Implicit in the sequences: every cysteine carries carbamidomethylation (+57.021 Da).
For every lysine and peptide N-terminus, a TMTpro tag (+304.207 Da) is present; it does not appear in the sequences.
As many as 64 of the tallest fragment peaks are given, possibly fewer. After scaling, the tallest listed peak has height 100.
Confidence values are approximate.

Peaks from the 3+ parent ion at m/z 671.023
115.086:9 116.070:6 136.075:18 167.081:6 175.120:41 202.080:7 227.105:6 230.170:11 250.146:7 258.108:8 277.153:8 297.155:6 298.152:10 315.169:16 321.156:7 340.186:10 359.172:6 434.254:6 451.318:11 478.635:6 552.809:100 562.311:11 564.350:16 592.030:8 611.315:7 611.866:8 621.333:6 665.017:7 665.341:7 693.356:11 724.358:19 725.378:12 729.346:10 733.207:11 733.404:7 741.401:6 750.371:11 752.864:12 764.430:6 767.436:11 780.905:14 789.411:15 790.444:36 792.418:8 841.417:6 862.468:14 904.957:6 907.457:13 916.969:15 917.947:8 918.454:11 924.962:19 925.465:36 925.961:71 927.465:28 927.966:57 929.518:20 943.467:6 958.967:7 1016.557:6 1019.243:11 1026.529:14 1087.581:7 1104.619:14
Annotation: y(1) +R = 175.120 | y(4) +LLY = 564.350 | y(6) +PE = 790.444 | y(9) +ASR = 1104.619 | y(9)++ = 552.809 | y(12)++ +MVD = 725.378 | y(13)++ +Q = 789.411 | b(1) +E = 434.254 | b(2) +Q = 562.311 | b(3) +M = 693.356 | b(4) +V = 792.418 | b(5) +D = 907.457 | b(8)++ +ASR = 611.315 | b(10)++ +PE = 724.358 | b(11)++ +L = 780.905 | y(2)-NH3 = 321.156 | y(7)-NH3 = 929.518 | y(8)-NH3 = 1016.557 | y(9)-NH3 = 1087.581 | a(4) = 764.430 | prec-H2O+++ = 665.017 | prec-NH3+++ = 665.341 | internal-LY = 277.153 | internal-PEL = 340.186 | internal-QMV = 359.172 | Y immonium = 136.075
Proposed sequence: EQMVDASRPELLYR
Reliability: almost certain
Other possibilities: none close
Modifications: only the fixed ones | Share of listed intensity explained: 46% | Species: Homo sapiens | Order not shown by the fragments: A6-R8, P9-E10, L12-Y13

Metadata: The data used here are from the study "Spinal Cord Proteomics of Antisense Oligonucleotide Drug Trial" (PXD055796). Species: Homo sapiens. Conditions of this sample: run type: fraction series; material: spinal cord tissue; extract: high-pH reversed-phase peptide fraction; fraction: 62. Digested with trypsin. Acquired on Orbitrap Astral with HCD.